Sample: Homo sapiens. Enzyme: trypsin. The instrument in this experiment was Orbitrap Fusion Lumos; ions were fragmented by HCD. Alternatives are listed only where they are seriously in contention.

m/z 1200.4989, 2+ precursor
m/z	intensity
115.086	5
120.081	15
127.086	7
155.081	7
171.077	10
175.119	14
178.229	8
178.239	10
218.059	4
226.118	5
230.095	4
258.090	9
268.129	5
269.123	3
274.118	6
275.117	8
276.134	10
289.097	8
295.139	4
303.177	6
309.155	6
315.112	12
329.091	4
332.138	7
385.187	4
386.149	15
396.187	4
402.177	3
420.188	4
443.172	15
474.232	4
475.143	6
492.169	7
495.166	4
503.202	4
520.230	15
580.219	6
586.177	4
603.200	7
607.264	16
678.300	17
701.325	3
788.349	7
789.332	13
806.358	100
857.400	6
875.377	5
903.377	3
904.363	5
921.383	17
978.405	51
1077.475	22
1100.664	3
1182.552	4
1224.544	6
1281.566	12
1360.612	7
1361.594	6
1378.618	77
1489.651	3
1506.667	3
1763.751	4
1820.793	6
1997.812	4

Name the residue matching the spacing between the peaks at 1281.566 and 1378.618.
The spacing comes out at 97.052. That corresponds to proline (P), residue mass 97.053.

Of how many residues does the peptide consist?
Peptide length = 22 residues.

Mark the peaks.
806.36 y7+
1378.62 y13+
978.41 y9+
1077.48 y10+
921.38 y8+
678.30 y6+
607.26 y5+
443.17 int. QC(cam)GP
386.15 int. PC(cam)Q
120.08 imm F
520.23 y4+
175.12 y1+
789.33 y7-NH3+
315.11 int. C(cam)GP
1281.57 y12+
276.13 int. FQ
258.09 int. PC(cam)
289.10 int. QC(cam)
788.35 y7-H2O+
127.09 int. GP-CO
155.08 int. GP
1360.61 y13-H2O+
580.22 b5+
1224.54 y11+
1361.59 y13-NH3+
303.18 y2+
274.12 b3-H2O+
1820.79 y17+
475.14 int. C(cam)GPC(cam)
226.12 int. QP
904.36 y8-NH3+
230.10 int. PC(cam)-CO
1763.75 y16+
420.19 b4+
503.20 y4-NH3+
218.06 int. C(cam)G
903.38 y8-H2O+
402.18 b4-H2O+
1506.67 y14+
1489.65 y14-NH3+

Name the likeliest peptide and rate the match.
GSFQC(cam)GPC(cam)QPGFVGDQASGC(cam)QR [0.99]

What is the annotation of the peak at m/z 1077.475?
The peak at m/z 1077.475 comes from y10+, that is, the last 10 residues (VGDQASGCQR), charge 1+.

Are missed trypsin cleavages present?
No, none.

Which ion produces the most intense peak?
The peak at m/z 806.358 belongs to y7+, i.e. the last 7 residues (QASGCQR), charge 1+.

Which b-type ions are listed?
b4 and b5.